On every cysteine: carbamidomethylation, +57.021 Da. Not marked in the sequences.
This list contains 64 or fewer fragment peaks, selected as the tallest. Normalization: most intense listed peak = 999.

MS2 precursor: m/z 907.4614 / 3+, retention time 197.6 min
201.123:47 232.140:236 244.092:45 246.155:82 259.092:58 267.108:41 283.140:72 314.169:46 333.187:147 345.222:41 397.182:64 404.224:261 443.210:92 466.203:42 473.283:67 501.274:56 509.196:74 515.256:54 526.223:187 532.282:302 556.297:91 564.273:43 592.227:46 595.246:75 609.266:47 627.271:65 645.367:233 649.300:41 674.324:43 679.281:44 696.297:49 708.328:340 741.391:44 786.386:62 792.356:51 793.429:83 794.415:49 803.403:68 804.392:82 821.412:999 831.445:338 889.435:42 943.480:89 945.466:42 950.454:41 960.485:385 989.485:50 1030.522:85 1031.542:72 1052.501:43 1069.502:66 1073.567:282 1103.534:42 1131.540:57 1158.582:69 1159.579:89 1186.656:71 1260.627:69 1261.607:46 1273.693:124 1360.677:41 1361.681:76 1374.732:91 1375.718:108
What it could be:
1. HEQAELIPANNETSLLEWLQATGR: almost certain, 99%
Chemical formula: C118H186N34O40 | Monoisotopic mass: 2719.3566 Da | Error: +2.1 ppm | Matched intensity: 68% | Backbone bonds with an ion: 16 of 23 | Observed mass: 2719.362 Da | Residues whose order the peaks leave open: H1-E2, Q3-A4, P8-E12, G23-R24
Marked peaks:
- 232.140: y2
- 333.187: y3
- 404.224: y4
- 532.282: y5
- 645.367: y6
- 831.445: y7
- 960.485: y8
- 1073.567: y9
- 1186.656: y10
- 1273.693: y11
- 1374.732: y12
- 267.108: b2
- 466.203: b4
- 595.246: b5
- 708.328: b6
- 821.412: b7
- 945.466: b17^2
- 515.256: y5-17
- 803.403: b7-18
- 804.392: b7-17
- 1360.677: prec^2
- 201.123: internal-SL
- 244.092: internal-NE
- 283.140: internal-PAN
- 314.169: internal-AEL
- 397.182: internal-PANN
- 526.223: internal-PANNE
- 627.271: internal-PANNET

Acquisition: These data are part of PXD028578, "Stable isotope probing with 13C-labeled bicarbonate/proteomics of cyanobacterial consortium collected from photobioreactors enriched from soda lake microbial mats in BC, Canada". Conditions of this sample: organism: cyanobacterial consortium (Candidatus Phormidium alkaliphilum with heterotrophic bacteria); material: cell pellet; treatment: 13C-bicarbonate (2% 13C); setting: stirred photobioreactor, 16:8 h light:dark. Digestion of the proteins employed trypsin. These are HCD spectra acquired on Q Exactive.